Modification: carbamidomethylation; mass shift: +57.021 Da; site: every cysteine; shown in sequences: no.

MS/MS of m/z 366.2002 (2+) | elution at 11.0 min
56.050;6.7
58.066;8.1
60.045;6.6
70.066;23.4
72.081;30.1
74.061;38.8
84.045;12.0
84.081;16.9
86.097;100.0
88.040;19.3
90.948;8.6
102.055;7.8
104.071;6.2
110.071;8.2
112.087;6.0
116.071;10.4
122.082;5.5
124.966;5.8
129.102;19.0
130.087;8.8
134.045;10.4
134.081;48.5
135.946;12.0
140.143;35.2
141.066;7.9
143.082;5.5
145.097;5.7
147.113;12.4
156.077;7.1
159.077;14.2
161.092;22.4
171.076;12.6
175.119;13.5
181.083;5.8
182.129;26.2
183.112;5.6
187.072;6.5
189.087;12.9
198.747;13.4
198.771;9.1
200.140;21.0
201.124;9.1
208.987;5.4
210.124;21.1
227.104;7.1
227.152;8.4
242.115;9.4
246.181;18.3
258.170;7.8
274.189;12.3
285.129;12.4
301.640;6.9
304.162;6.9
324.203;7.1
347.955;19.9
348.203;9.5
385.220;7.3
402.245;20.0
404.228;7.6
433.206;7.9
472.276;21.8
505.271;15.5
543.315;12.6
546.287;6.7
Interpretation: TSAPEVK (0.85)
Formula: C31H54N8O12
Error: -0.4 ppm
Matched intensity: 31%
Bond coverage: 4 of 6
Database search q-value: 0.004
From protein: AHNAK nucleoprotein (Ahnak, E9Q616)
Neutral mass: 730.386 Da
Stretches of unproven order: T1-S2, P4-E5
Interpreted peaks: 147.11 is y1 | 246.18 is y2 | 472.28 is y4 | 543.32 is y5 | 189.09 is b2 | 129.10 is y1-H2O | 130.09 is y1-NH3 | 171.08 is b2-H2O | 242.12 is b3-H2O | 74.06 is a1 | 161.09 is a2 | 60.05 is Imm-S | 70.07 is Imm-P | 72.08 is Imm-V | 84.05 is Imm-E-H2O | 84.08 is Imm-K-NH3 | 102.06 is Imm-E

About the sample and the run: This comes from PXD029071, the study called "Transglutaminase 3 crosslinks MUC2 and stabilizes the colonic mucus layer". Source organism: Mus musculus. Conditions of this sample: strain: C57BL/6N; material: colonic mucus, MUC2 gel band; genotype: wild type. Proteolysis: trypsin. The spectra come from Q Exactive HF, and fragmentation was by HCD.